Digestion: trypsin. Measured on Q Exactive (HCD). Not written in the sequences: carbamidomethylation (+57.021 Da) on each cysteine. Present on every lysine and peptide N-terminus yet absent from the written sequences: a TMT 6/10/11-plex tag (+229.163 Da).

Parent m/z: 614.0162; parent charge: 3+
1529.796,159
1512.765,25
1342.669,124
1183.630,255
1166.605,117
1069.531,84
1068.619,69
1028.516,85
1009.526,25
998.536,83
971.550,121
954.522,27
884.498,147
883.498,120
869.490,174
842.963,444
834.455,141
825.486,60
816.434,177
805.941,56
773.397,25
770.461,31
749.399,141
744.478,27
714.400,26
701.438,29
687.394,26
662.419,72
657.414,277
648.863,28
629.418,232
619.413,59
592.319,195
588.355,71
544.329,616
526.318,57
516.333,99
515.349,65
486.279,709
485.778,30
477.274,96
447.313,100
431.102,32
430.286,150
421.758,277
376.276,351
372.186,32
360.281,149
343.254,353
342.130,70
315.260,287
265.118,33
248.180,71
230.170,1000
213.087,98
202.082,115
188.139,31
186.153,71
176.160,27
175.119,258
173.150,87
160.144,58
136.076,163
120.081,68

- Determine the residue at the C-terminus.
  Arginine, written R.

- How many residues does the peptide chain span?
  11 amino acid residues.

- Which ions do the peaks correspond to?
  175.119 -> y1 +R, 421.758 -> y4 2+ +YFK, 971.550 -> y5 +E, 486.279 -> y5 2+, 1183.630 -> y7 +PD, 592.319 -> y7 2+, 648.863 -> y8 2+ +I, 749.399 -> y10 2+ +SN, 343.254 -> b1 +I, 430.286 -> b2 +S, 544.329 -> b3 +N, 657.414 -> b4 +I, 869.490 -> b6 +PD, 998.536 -> b7 +E, 515.349 -> y2-NH3, 662.419 -> y3-NH3, 825.486 -> y4-NH3, 954.522 -> y5-NH3, 477.274 -> y5-H2O 2+, 1166.605 -> y7-NH3, 526.318 -> b3-H2O, 315.260 -> a1, 516.333 -> a3, 629.418 -> a4, 202.082 -> internal SN, 213.087 -> internal PD, 342.130 -> internal PDE, 120.081 -> imm F, 136.076 -> imm Y, 230.170 -> cleaved tag

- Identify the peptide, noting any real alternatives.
  ISNIPDEYFKR
Confidence: confident

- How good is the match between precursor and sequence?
  Referenced to the computed m/z of 614.0172, the error is -1.6 ppm.